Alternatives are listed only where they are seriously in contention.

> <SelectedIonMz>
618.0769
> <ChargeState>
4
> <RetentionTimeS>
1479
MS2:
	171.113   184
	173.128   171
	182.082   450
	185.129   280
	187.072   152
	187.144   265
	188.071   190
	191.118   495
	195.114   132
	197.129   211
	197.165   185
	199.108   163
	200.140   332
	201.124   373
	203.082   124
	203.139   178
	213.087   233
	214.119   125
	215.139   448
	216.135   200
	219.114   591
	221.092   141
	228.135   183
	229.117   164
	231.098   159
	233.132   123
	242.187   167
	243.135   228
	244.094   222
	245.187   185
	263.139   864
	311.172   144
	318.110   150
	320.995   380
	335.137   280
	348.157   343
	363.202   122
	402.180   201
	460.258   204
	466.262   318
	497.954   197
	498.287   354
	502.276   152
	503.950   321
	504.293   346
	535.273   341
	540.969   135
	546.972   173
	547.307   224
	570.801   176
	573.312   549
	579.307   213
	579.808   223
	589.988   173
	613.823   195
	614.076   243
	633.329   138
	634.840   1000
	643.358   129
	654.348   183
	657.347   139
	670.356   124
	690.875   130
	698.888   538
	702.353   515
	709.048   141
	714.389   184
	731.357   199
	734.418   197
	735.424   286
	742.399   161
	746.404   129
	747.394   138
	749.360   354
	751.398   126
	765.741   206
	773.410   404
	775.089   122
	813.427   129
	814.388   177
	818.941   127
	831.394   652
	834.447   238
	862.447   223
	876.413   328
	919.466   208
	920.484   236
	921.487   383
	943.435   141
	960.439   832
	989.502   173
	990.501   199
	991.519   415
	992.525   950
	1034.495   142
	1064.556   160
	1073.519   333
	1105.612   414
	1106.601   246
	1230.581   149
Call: AGQRRLEEEAKKLEEEARQAQ (high)
Calculated mass: 2468.2732 Da; Mass error: +2.2 ppm; Measured neutral mass: 2468.278 Da
What each peak is: 502.276: y4; 573.312: y5; 702.353: y6; 831.394: y7; 960.439: y8; 1073.519: y9; 535.273: b9++; 570.801: b10++; 634.840: b11++; 698.888: b12++; 466.262: b12+++; 503.950: b13+++; 546.972: b14+++; 589.988: b15+++; 751.398: b19+++; 775.089: b20+++; 613.823: prec-NH3++++; 547.307: b14+++ iso1; 614.076: prec-NH3++++ iso1

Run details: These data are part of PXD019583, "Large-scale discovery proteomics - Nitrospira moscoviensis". The sample was taken from Nitrospira moscoviensis. Recorded for this sample: strain: M-1; genome: NZ_CP011801.1; material: cells; medium: NOB mineral salts medium with nitrite; setting: membrane bioreactor, steady state; extract: membrane protein fraction (DDM solubilised). Proteins were proteolysed with chymotrypsin. MS instrument: Q Exactive.